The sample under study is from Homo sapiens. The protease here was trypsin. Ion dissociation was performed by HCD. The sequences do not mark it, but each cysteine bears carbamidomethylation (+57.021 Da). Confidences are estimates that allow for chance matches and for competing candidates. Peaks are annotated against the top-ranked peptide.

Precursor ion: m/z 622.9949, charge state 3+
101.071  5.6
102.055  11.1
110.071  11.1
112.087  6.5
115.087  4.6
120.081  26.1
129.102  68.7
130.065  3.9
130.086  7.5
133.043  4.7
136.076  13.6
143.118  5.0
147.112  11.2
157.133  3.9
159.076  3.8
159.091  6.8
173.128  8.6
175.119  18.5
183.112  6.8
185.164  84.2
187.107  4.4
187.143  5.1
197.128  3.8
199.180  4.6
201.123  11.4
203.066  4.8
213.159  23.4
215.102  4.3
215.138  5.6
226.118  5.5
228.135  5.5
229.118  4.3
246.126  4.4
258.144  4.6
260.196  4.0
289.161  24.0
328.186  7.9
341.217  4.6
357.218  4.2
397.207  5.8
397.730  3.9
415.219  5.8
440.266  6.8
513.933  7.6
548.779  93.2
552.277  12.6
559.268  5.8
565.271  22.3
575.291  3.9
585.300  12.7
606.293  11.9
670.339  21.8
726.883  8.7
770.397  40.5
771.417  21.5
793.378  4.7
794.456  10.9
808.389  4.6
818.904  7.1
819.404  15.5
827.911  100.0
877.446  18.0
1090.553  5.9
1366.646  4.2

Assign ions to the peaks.
y1: 175.119
y2: 289.161
y4: 565.271
y6: 793.378
y8++: 548.779
y9++: 606.293
y10++: 670.339
y11++: 726.883
y12++: 770.397
y12+++: 513.933
y13++: 827.911
y13+++: 552.277
y14++: 877.446
y14+++: 585.300
b2: 213.159
b3: 328.186
b4: 415.219
b7: 771.417
y13-H2O++: 818.904
y13-NH3++: 819.404
b4-H2O: 397.207
a2: 185.164
int SI-CO: 173.128
int SI-H2O: 183.112
int VD-CO: 187.107
int SI: 201.123
int DS: 203.066
int VD: 215.102
int LD: 229.118
E immonium: 102.055
R-NH3 immonium: 112.087
F immonium: 120.081

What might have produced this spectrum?
#1 LVDSIKDFRLDFENR | 99%